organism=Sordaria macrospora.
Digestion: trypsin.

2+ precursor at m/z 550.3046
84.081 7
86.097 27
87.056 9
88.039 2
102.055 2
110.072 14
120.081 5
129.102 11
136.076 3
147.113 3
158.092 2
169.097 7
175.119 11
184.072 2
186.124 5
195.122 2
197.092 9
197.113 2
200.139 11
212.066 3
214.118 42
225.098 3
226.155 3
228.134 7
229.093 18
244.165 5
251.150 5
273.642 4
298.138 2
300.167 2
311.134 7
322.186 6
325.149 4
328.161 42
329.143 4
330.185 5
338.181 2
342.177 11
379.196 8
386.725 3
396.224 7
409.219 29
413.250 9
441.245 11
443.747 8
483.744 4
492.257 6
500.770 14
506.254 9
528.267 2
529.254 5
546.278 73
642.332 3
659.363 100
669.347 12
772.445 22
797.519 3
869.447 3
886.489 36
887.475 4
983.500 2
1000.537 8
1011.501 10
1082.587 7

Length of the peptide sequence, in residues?
A total of 9 residues.

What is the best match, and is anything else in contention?
VNNIIHSFR (firm, 99%)

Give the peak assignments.
175.119 y1
322.186 y2
409.219 y3
546.278 y4
273.642 y4++
659.363 y5
330.185 y5++
772.445 y6
386.725 y6++
886.489 y7
443.747 y7++
1000.537 y8
500.770 y8++
214.118 b2
328.161 b3
441.245 b4
158.092 y1-NH3
528.267 y4-H2O
529.254 y4-NH3
642.332 y5-NH3
983.500 y8-NH3
492.257 y8-NH3++
197.092 b2-NH3
311.134 b3-NH3
186.124 a2
300.167 a3
413.250 a4
200.139 int. NI-CO
225.098 int. HS
228.134 int. NI
229.093 int. NN
251.150 int. IH
338.181 int. IHS
342.177 int. NNI
86.097 imm(L/I)
87.056 imm(N)
110.072 imm(H)
120.081 imm(F)